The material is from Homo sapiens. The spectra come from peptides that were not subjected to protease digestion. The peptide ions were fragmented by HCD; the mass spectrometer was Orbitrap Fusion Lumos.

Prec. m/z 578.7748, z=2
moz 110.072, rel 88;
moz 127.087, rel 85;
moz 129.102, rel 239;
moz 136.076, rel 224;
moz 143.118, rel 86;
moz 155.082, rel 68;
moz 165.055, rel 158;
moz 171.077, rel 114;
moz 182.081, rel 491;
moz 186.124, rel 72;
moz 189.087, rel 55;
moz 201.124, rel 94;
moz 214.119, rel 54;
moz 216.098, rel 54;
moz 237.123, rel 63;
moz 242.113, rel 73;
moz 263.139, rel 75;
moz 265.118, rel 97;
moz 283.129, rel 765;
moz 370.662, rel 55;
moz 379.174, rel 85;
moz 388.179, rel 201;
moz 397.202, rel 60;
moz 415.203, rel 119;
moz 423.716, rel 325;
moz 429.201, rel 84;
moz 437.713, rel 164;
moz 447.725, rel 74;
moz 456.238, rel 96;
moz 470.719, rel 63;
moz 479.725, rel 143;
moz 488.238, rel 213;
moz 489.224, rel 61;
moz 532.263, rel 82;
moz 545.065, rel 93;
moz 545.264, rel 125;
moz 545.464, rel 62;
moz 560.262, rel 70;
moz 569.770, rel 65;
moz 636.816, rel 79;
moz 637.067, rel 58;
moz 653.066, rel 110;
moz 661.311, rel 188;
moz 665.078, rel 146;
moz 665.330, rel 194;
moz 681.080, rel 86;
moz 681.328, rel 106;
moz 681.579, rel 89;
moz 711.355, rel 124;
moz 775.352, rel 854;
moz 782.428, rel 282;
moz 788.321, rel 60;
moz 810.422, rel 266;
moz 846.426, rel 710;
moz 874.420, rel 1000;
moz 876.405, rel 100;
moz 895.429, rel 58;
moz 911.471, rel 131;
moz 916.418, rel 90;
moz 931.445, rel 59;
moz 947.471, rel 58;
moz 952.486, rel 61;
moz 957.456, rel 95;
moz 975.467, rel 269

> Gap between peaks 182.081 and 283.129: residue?
The gap comes to 101.048. The residue that fits is threonine (T), residue mass 101.048.

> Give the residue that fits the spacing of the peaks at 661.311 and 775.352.
A gap of 114.041 fits asparagine (N), residue mass 114.043.

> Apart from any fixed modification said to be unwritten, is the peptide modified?
Yes. What should be reported: oxidation on M2.

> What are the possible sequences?
GM[Oxidation]QRATNVTY [99%]

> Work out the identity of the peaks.
182.08: y1, 283.13: y2, 952.49: y8, 489.22: b4, 560.26: b5, 661.31: b6, 775.35: b7, 388.18: b7^2, 874.42: b8, 437.71: b8^2, 975.47: b9, 488.24: b9^2, 265.12: y2-H2O, 711.36: b7-CH4SO, 379.17: b7-H2O^2, 810.42: b8-CH4SO, 429.20: b8-NH3^2, 911.47: b9-CH4SO, 957.46: b9-H2O, 479.73: b9-NH3^2, 532.26: a5, 846.43: a8, 947.47: a9, 569.77: precursor-H2O^2, 186.12: internal NV-CO, 201.12: internal VT, 214.12: internal NV, 216.10: internal TN, 136.08: imm Y